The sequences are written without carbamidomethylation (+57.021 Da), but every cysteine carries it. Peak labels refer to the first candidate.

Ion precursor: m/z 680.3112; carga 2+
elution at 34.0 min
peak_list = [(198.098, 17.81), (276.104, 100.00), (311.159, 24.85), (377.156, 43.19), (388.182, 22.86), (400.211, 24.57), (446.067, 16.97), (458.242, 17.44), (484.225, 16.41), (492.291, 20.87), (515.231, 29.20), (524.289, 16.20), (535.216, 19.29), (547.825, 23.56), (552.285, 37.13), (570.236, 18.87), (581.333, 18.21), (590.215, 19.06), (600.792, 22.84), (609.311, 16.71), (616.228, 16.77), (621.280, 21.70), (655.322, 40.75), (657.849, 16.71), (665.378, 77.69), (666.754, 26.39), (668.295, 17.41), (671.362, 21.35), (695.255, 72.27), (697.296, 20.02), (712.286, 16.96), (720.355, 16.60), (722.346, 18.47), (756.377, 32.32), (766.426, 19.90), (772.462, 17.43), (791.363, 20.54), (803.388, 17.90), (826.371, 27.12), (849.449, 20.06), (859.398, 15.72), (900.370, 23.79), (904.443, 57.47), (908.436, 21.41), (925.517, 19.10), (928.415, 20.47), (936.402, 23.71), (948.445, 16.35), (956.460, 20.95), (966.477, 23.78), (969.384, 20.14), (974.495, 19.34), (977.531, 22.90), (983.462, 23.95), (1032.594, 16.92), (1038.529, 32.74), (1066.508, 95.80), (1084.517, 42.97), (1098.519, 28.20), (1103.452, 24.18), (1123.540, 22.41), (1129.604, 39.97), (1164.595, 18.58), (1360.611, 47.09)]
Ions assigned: 276.104 -> y(2) +PC, 377.156 -> y(3) +T, 535.216 -> y(5) +GT, 695.255 -> y(6) +C, 936.402 -> y(8) +QL, 552.285 -> b(4), 665.378 -> b(5) +L, 983.462 -> b(8) +CGT, 1084.517 -> b(9) +T, 1066.508 -> b(9)-H2O, 524.289 -> a(4)
Assignment: YFIQLCGTTPC, probability 99%
Mods: only the fixed ones
Formula: C60H90N14O18S2
Calculated mass: 1358.5999 Da
Precursor mass error: +5.8 ppm
Intensity explained: 31%
Cleavages seen: 6 of 10
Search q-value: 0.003
Order not fixed by the main ion series: Y1-I3, G7-T8, P10-C11

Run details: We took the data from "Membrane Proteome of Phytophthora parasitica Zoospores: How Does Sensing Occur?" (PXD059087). Organism: Phytophthora nicotianae. The sample: material: zoospore flagella membrane fraction; time: zoospore stage; medium: V8 liquid medium, then 2% water agar for 7 days, zoospores released in water; extract: membrane-enriched (Mem-PER), SDS-PAGE gel band in-gel tryptic digest. Peptides were generated by digestion with trypsin. Which instrument? timsTOF Pro.